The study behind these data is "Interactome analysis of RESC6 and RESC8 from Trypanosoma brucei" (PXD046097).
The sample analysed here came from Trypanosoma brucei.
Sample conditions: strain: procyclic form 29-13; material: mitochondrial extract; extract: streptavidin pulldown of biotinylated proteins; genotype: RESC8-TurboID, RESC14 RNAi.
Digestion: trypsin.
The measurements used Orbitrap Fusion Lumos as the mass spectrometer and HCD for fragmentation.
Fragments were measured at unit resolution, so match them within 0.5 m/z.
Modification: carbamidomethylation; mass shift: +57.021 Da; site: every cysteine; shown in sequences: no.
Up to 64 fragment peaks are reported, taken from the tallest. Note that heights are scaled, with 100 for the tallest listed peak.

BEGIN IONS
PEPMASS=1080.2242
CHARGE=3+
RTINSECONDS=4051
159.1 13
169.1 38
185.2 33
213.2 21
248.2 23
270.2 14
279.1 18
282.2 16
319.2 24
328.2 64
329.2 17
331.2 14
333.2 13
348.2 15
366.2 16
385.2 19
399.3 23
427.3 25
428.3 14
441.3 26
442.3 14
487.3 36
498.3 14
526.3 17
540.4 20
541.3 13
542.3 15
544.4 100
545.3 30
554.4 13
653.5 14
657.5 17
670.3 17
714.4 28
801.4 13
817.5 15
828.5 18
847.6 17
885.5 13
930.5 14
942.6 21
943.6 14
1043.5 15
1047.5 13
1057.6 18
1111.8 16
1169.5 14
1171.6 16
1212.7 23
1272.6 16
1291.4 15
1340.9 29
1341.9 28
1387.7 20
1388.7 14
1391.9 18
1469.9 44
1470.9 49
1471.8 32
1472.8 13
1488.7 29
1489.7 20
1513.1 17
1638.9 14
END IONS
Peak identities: y2 248.2, y3 319.2, y5 487.3, y6 544.4, y7 657.5, y8 714.4, y9 828.5, y10 942.6, y11 1057.6, y12 1171.6, y13 1272.6, y14 1387.7, y15 1488.7, y16^2+ 801.4, y18^2+ 885.5, b2 213.2, b3 328.2, b4 427.3, b5 540.4, b6 653.5, b10 1212.7, b12 1340.9, b13 1469.9, y6-H2O 526.3, a2 185.2, a4 399.3, y6 isotope 545.3, y10 isotope 943.6, b12 isotope 1341.9, y14 isotope 1388.7, b13 isotope 1470.9, y15 isotope 1489.7
Ranked matches:
* LVDVLLFQHFGAEPAITDTNDNNGIGPAATK (prob. 99%)
Elemental formula: C144H224N38O47 | Precursor error: +6.2 ppm | Share of listed intensity explained: 62% | Order taken from the database: L1-V2, F7-F10, G11-A12, P14-A15, P27-A28, T30-K31